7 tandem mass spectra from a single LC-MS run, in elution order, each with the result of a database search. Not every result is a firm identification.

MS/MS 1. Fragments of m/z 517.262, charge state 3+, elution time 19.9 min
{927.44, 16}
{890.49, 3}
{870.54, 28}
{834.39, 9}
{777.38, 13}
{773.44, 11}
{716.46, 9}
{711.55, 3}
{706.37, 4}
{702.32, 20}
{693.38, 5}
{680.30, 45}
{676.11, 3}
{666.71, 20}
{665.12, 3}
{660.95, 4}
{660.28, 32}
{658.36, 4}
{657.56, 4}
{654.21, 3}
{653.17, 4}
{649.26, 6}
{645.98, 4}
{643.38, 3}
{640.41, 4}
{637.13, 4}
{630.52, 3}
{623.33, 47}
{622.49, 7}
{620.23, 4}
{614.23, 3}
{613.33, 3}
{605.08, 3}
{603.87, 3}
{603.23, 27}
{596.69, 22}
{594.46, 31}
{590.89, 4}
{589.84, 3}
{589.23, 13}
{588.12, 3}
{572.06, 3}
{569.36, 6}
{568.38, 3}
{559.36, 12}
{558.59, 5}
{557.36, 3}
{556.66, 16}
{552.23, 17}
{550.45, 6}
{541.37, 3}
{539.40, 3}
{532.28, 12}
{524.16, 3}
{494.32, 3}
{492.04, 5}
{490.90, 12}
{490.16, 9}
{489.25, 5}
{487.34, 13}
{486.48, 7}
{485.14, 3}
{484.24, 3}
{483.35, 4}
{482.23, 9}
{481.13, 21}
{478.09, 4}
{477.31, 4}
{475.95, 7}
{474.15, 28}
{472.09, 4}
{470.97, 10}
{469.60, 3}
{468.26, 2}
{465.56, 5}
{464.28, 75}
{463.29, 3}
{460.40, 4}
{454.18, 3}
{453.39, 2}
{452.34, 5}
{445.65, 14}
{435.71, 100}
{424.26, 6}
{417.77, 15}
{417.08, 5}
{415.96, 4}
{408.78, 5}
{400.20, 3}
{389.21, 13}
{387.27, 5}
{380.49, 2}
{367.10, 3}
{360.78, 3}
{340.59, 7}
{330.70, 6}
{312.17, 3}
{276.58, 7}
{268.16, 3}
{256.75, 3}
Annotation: y5 = 589.23; y6 = 660.28; y7 = 773.44; y9 = 927.44; y9(2+) = 464.28; b3 = 367.10; b6 = 623.33; b8 = 777.38; b8(2+) = 389.21; b9 = 890.49; b9(2+) = 445.65; b10(2+) = 481.13; b13(2+) = 666.71; b14(2+) or b7-H2O = 702.32
Peptide candidates:
1. HTQGAQPGLAD[Carbamidomethyl]QAAK	0.55
2. [Carbamidomethyl]-HTQGAQPGLADQAAK	0.10
3. H[Carbamidomethyl]TQGAQPGLADQAAK	0.05
4. other	0.30

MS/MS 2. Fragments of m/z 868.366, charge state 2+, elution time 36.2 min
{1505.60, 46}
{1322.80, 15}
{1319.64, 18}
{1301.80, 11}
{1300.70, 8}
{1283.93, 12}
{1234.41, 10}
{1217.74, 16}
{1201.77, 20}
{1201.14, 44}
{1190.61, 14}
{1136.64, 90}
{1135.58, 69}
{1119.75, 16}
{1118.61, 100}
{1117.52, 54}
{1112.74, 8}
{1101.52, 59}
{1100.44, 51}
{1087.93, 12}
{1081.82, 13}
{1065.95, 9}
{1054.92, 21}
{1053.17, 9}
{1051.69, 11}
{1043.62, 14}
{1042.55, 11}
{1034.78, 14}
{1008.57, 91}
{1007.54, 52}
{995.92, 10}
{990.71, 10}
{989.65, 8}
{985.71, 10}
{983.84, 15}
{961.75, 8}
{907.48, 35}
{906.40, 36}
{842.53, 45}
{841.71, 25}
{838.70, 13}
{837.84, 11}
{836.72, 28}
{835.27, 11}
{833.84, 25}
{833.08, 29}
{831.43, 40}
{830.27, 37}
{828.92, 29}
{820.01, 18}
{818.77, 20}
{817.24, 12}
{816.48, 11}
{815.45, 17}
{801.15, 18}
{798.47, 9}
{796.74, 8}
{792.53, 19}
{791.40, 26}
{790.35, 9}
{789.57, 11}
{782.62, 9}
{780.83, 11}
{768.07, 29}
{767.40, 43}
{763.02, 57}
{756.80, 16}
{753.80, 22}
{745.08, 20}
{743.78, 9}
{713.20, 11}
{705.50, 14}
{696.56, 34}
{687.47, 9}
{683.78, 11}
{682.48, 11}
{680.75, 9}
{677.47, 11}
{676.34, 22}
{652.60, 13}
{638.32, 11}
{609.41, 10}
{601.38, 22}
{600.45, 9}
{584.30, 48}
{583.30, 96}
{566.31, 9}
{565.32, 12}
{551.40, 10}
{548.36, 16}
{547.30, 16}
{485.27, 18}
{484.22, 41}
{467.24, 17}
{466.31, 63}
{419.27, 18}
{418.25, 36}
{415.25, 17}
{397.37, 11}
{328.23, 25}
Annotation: y4 = 418.25; y5 = 547.30; y6 = 676.34; y7 = 791.40; y8 = 906.40; y9 = 1007.54; y10 = 1135.58; y11 = 1234.41; b3 = 328.23; b4 = 415.25; b6 = 601.38; b8 = 830.27; b5-H2O = 484.22; b6-H2O = 583.30; b10-H2O = 1042.55; b6-H2O M+1 = 584.30; y6 M+1 = 677.47
Peptide candidates:
1. [Formyl]-IADSSVQTDDEEGEGR	0.80
2. other	0.20

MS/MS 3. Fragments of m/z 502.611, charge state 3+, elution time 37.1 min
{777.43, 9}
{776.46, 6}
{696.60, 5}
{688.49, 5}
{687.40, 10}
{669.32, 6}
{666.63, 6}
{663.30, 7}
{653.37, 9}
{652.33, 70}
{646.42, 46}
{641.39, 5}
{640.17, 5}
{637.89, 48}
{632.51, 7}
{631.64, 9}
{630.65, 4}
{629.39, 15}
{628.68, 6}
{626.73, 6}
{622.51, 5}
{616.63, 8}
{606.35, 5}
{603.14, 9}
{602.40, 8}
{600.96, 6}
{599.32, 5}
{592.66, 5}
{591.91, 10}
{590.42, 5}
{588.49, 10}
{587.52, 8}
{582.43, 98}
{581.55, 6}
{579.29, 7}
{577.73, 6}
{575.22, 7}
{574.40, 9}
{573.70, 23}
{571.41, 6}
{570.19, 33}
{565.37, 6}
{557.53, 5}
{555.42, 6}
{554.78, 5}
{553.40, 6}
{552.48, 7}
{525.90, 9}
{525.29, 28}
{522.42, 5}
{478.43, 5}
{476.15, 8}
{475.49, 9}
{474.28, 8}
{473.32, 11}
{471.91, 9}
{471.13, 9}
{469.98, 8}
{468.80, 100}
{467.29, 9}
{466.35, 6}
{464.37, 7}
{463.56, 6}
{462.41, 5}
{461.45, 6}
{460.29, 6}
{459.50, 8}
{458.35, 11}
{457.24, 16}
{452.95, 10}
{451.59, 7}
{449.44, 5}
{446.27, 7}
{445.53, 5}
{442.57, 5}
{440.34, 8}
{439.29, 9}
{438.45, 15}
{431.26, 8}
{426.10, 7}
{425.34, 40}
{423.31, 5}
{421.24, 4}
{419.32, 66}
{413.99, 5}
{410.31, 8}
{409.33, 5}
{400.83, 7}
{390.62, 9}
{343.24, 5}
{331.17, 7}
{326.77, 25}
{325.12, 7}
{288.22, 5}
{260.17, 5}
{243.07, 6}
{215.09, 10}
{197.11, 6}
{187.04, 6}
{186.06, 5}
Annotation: y3 = 331.17; y6 = 652.33; y6(2+) = 326.77; y7(2+) = 390.62; y8(2+) = 419.32; y9(2+) = 468.80; y10(2+) = 525.29; y11(2+) = 582.43; y12(2+) = 646.42; b2 = 215.09; b3 = 343.24; b4 = 457.24; b5 = 570.19; b6 = 669.32; b11(2+) = 588.49; b9-H2O(2+) = 467.29; y6 M+1 = 653.37
Peptide candidates:
1. [Formyl]-SVQNLVGKPSHGVR	0.40
2. S[Formyl]VQNLVGKPSHGVR	0.35
3. other	0.25

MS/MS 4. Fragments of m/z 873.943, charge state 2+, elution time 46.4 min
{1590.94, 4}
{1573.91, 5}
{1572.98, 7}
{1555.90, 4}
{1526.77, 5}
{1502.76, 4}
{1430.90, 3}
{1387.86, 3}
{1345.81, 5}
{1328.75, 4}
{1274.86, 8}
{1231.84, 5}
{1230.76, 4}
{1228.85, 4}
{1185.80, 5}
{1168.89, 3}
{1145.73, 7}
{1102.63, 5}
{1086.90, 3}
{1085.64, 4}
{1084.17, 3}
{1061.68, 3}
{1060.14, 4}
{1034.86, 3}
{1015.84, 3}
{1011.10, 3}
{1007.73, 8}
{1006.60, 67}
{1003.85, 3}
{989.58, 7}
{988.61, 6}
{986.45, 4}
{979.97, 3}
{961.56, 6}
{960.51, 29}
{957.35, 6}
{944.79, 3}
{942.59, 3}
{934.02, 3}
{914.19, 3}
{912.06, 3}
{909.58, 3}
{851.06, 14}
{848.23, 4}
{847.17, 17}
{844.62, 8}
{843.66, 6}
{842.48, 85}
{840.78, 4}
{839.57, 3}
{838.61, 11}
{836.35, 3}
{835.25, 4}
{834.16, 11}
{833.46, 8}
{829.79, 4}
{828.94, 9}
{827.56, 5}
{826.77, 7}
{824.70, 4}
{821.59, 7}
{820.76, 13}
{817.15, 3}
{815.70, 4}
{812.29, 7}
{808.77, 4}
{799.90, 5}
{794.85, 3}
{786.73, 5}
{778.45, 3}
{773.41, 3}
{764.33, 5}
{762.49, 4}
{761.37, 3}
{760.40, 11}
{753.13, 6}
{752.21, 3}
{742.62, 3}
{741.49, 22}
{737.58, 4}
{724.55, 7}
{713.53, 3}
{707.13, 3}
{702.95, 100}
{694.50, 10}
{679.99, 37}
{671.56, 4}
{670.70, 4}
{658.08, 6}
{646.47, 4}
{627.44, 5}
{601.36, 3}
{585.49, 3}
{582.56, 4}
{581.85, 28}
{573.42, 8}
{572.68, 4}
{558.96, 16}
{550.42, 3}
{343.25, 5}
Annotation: y7 = 909.58; y8 = 1006.60; y9(2+) = 581.85; y11(2+) = 702.95; y12(2+) = 760.40; b3 = 343.25; b5 = 585.49; b6 = 741.49; b7 = 838.61; b9 = 1102.63; b10 = 1231.84; b11 = 1345.81; b13 = 1572.98; y5-H2O = 627.44; y8-H2O = 988.61; y8-NH3 = 989.58; y9-NH3 = 1145.73; y11-NH3 = 1387.86; y12-NH3 = 1502.76; b6-NH3 = 724.55; b9-NH3 = 1085.64; b11-NH3 = 1328.75; b13-NH3 = 1555.90; a6 = 713.53; b6 M+1 = 742.62; b7 M+1 = 839.57; y8 M+1 = 1007.73; b13 M+1 = 1573.91
Peptide candidates:
1. NLDIERPTYT[Formyl]NLNR	0.90
Monoisotopic mass: 1745.8697 Da

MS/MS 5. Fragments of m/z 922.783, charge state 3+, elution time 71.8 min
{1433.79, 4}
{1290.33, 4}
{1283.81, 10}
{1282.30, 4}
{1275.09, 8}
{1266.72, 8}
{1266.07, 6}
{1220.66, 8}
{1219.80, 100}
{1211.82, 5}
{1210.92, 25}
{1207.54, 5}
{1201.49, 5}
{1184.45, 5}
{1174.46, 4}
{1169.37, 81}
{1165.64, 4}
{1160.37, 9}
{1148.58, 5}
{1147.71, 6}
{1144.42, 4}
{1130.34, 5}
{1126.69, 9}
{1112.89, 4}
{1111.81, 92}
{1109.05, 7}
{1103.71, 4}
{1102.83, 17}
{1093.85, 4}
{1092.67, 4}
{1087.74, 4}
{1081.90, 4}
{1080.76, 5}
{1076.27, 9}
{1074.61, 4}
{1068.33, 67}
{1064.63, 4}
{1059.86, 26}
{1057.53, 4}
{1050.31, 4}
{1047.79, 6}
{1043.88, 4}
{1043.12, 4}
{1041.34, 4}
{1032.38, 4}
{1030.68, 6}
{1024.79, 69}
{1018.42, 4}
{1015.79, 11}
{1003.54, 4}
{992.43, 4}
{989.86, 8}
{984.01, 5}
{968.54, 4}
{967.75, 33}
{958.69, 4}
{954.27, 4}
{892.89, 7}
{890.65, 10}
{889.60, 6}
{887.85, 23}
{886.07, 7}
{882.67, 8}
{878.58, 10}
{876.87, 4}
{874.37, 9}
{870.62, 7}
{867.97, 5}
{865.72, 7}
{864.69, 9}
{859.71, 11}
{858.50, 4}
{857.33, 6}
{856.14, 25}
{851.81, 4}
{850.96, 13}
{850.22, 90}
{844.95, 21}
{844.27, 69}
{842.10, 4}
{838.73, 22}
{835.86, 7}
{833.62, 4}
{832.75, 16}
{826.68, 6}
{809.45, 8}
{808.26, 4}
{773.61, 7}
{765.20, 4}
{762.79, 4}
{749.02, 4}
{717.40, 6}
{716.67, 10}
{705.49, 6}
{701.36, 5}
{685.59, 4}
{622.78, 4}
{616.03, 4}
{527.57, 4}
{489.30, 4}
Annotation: -
Peptide candidates: unidentified

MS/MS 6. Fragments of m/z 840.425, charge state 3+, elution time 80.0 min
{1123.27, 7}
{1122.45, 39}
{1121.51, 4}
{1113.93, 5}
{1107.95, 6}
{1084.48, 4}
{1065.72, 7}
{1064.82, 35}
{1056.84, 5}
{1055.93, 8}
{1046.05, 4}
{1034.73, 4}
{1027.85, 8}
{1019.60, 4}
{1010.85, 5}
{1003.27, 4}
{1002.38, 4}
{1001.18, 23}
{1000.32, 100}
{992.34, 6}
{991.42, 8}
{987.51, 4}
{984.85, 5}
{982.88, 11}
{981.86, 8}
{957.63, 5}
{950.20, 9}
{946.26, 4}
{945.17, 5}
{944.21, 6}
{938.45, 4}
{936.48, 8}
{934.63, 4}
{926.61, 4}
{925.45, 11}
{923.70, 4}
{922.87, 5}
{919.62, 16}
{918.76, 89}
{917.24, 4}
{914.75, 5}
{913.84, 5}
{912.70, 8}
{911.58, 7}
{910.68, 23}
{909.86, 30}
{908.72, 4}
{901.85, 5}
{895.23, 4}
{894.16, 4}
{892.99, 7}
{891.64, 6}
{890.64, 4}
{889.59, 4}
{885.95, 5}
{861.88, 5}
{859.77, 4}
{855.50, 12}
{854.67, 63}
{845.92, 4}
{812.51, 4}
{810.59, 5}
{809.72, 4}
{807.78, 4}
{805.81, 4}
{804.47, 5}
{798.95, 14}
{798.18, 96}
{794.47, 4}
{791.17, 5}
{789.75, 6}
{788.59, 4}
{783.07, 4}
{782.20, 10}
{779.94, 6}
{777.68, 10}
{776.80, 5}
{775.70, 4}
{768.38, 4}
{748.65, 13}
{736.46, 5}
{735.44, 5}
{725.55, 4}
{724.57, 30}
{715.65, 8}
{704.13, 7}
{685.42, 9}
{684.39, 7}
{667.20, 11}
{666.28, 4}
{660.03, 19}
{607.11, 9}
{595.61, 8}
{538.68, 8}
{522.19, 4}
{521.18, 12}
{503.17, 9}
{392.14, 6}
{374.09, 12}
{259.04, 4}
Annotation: y8 = 891.64; y9 = 1019.60; y11(2+) = 595.61; y12(2+) = 660.03; y13(2+) = 724.57; y14(2+) = 798.18; y15(2+) = 854.67; y16(2+) = 918.76; y17(2+) = 1000.32; y18(2+) = 1064.82; y19(2+) = 1122.45; y19(3+) = 748.65; y20(3+) = 782.20; b3 = 392.14; b4 = 521.18; b5 = 684.39; b7 = 925.45; b3-H2O = 374.09; b4-H2O = 503.17; y17(3+) or b5-NH3 = 667.20; b4 M+1 = 522.19; b7 M+1 = 926.61
Peptide candidates:
1. [Formyl]-FTDEYQLFEELGKGAFSVVRR	0.80
2. FT[Formyl]DEYQLFEELGKGAFSVVRR	0.05
3. other	0.15

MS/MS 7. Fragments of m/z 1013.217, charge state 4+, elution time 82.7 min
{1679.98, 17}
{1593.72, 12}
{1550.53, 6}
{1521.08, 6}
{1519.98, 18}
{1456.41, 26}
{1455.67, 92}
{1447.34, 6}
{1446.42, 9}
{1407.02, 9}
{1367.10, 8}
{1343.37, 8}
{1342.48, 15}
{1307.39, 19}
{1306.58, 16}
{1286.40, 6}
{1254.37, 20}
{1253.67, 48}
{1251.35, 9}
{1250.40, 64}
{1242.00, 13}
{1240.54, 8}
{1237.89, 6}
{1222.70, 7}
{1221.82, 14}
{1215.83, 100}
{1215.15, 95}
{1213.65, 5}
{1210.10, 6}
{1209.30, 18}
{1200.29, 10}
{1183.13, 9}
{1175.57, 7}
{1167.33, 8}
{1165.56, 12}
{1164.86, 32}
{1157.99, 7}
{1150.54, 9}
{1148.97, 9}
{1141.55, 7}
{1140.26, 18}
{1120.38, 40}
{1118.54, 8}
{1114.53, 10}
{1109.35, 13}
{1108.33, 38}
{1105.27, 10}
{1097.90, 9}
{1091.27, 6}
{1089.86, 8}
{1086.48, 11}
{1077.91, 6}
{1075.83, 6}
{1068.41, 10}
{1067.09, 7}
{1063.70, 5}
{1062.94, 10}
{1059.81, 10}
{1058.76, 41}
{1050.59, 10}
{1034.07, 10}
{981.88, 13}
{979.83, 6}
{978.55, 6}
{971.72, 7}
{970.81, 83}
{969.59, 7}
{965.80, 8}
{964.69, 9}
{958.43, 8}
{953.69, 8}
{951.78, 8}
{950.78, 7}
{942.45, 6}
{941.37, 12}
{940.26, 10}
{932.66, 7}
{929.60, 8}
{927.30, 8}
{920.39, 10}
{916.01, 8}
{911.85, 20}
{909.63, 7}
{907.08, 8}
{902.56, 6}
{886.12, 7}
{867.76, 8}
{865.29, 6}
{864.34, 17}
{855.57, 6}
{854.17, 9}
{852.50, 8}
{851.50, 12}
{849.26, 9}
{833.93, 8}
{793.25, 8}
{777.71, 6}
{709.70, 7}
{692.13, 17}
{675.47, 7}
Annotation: y5 = 675.47; y8 = 1114.53; y12(2+) = 851.50; y16(2+) = 1058.76; y17(2+) = 1108.33; y18(2+) = 1164.86; y19(2+) = 1221.82; y20(2+) = 1250.40; y22(2+) = 1342.48; y23(2+) = 1407.02; y24(2+) = 1455.67; y24(3+) = 970.81; y25(2+) = 1519.98; y26(2+) = 1593.72; y27(3+) = 1086.48; y31(3+) = 1215.15; y32(3+) = 1253.67; b6 = 692.13; b7 = 793.25; b8 = 864.34; b10 = 1140.26; b14 = 1550.53; b18-H2O(2+) = 958.43; b22-H2O(2+) = 1165.56; y21(2+) or y33(3+) = 1306.58; b8 M+1 = 865.29
Peptide candidates:
1. MC[Carbamidomethyl]DPGMTAFEPEALGNLVEGLDFHRFYFENLWSR picked at isotope +1	0.70
2. MC[Carbamidomethyl]DPGMTAFEPEALGN[Deamidated]LVEGLDFHRFYFENLWSR	0.25

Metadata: Species in the dataset: Mus musculus and Rattus norvegicus. The proteins underwent trypsin digestion. Expect fragment mass errors of up to 0.5 m/z.